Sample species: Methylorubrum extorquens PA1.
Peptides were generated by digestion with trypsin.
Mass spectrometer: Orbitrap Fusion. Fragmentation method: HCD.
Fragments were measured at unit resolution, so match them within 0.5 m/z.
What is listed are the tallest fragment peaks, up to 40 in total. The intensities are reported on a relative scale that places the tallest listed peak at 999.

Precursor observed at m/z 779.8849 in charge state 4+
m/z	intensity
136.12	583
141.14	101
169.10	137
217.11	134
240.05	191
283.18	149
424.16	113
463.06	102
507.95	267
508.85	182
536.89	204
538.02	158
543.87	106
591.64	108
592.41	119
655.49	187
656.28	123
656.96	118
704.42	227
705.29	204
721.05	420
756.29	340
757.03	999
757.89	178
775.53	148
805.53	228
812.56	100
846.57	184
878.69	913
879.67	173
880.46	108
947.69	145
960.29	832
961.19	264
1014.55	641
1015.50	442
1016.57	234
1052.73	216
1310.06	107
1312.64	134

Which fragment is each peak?
704.42 y6+, 775.53 y7+, 846.57 y8+, 1014.55 y10+, 507.95 y10++, 655.49 b13++, 721.05 b14++, 756.29 b15++, 878.69 b17++, 960.29 b18++, 591.64 b11++ or y5+, 136.12 immonium Y, 1015.50 y10+ M+1

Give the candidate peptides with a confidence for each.
AKPFAELHDDGGAMAPFYLAPAAALEGETR
Chance of being right: 99%

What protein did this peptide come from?
Putative patatin-like phospholipase (TK0001_1572, A0A2N9ALE0), residues 270 to 299.

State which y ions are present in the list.
y6, y7, y8 and y10.